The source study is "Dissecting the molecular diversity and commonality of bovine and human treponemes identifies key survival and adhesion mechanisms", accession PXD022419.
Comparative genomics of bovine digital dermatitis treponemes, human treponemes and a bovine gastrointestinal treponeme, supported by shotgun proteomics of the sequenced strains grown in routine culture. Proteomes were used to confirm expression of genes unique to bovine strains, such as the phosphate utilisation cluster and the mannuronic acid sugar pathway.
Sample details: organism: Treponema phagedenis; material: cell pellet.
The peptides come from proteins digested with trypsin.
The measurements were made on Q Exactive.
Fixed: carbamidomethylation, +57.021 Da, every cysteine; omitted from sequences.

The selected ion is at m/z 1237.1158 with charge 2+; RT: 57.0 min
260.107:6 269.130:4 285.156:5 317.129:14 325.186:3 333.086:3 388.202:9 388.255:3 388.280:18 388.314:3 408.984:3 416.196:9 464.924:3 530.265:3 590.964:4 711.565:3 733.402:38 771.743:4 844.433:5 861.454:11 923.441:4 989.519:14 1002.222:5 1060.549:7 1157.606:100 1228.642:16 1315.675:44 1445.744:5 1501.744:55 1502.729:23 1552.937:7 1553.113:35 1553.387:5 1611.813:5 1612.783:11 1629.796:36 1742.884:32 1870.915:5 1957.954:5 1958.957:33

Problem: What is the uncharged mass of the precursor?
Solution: Neutral mass: 2472.217 Da; formula: (m/z − 1.00728) × 2.

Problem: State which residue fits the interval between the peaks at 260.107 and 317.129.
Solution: The step is 57.022; glycine (G) has residue mass 57.021 and matches it.

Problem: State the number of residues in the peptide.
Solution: Length: 25 residues.

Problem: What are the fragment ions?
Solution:
- y7, 733.402
- y8, 861.454
- y10, 989.519
- y11, 1060.549
- y12, 1157.606
- y13, 1228.642
- y14, 1315.675
- y16, 1501.744
- y17, 1629.796
- y18, 1742.884
- y20, 1958.957
- b2, 260.107
- b3, 317.129
- b4, 416.196
- b8, 844.433
- a4, 388.202
- internal QGV, 285.156

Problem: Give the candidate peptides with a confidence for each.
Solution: {"MQGVVSELQGESAPAGAQPFSGGIR": 0.99}

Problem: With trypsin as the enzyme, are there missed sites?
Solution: Zero missed sites.

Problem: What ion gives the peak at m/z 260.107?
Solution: That's b2 at m/z 260.107, in other words the first 2 residues (MQ), charge 1+.